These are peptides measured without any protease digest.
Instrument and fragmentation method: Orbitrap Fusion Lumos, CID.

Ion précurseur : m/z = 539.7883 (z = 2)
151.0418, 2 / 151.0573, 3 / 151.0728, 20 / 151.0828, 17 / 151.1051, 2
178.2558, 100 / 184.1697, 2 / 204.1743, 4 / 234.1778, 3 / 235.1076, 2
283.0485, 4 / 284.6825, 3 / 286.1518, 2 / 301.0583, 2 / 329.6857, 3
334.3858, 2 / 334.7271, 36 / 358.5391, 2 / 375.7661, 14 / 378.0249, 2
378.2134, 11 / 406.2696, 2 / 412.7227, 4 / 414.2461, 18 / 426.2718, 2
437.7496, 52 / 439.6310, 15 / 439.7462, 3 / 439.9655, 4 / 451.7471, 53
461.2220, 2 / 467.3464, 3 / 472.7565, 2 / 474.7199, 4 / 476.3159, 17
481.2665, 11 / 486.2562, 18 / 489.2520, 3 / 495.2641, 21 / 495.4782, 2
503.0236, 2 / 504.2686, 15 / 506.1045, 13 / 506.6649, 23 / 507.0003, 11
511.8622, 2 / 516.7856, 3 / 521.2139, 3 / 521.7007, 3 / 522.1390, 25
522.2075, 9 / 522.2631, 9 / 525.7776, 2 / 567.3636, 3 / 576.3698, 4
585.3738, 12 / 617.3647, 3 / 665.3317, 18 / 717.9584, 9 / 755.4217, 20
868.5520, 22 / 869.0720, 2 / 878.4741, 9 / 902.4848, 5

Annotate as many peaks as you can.
y6 = 665.3317; b2 +RE = 286.1518; b3 +K = 414.2461; b6 +PPF = 755.4217; b6++ = 378.2134; b7 +F = 902.4848; b7++ = 451.7471; b8++ +S = 495.2641; b8-H2O++ = 486.2562; PPFF internal = 489.2520

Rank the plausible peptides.
REKPPFFSA
Match confidence: very strong